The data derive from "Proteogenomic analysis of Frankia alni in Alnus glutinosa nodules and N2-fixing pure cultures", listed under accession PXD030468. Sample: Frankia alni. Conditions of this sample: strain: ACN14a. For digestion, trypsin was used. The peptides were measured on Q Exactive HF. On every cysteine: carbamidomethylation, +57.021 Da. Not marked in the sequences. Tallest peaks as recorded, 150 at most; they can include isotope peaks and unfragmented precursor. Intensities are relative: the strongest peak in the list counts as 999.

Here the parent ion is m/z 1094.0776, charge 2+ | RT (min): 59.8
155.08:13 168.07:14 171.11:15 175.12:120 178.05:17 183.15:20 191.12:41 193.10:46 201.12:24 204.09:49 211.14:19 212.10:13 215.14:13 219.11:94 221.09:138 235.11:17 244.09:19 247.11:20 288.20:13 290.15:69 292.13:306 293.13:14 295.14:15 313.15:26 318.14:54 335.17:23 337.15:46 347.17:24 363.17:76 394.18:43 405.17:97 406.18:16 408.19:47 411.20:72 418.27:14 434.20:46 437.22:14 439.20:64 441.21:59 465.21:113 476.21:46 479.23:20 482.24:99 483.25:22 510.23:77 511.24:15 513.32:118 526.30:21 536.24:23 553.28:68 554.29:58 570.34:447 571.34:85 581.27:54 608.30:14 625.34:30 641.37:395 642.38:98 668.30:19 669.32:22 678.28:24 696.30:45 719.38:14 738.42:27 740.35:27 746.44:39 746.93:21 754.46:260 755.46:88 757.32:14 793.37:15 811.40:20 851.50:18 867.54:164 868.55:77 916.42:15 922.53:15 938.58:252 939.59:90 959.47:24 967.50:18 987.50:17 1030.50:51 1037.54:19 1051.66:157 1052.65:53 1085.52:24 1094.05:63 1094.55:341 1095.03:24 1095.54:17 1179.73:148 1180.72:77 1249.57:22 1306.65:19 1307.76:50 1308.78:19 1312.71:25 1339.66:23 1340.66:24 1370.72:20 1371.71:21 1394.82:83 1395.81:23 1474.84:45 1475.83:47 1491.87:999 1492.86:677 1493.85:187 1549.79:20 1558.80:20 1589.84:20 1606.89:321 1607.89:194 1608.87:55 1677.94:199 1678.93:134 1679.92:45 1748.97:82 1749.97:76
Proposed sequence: GYAFAADPSQQLALLAGPQIR (99%)
Modifications: none
Formula: C99H155N27O29
Theoretical neutral mass: 2186.1484 Da
Precursor error: -3.5 ppm
Intensity explained: 76%
Bond coverage: 18 of 20
Protein match: Adenosine kinase (adoK, Q0RFH7)
Residues: 170-190
Organism: Frankia alni
Order not fixed by the main ion series: G1-Y2, P18-Q19
What each peak is: 155.08 = internal-GP, 175.12 = y1, 191.12 = internal-AF-CO, 193.10 = a2, 219.11 = internal-AF, 221.09 = b2, 235.11 = internal-YA, 288.20 = y2, 290.15 = internal-AFA, 292.13 = b3, 293.13 = b3 M+1, 295.14 = internal-PSQ-H2O, 313.15 = internal-PSQ, 405.17 = internal-FAAD, 411.20 = a4, 439.20 = b4, 441.21 = internal-PSQQ, 482.24 = a5, 483.25 = a5 M+1, 510.23 = b5, 511.24 = b5 M+1, 513.32 = y4, 553.28 = a6, 554.29 = internal-PSQQL, 570.34 = y5, 571.34 = y5 M+1, 581.27 = b6, 641.37 = y6, 642.38 = y6 M+1, 668.30 = a7, 678.28 = b7-H2O, 696.30 = b7, 746.44 = y14++, 746.93 = y14++ M+1, 754.46 = y7, 755.46 = y7 M+1, 793.37 = b8, 867.54 = y8, 938.58 = y9, 939.59 = y9 M+1, 1051.66 = y10, 1179.73 = y11, 1180.72 = y11 M+1, 1249.57 = b12, 1307.76 = y12, 1308.78 = y12 M+1, 1394.82 = y13, 1474.84 = y14-NH3, 1475.83 = y14-NH3 M+1, 1491.87 = y14, 1492.86 = y14 M+1, 1589.84 = y15-NH3, 1606.89 = y15, 1607.89 = y15 M+1, 1677.94 = y16, 1678.93 = y16 M+1, 1748.97 = y17, 1749.97 = y17 M+1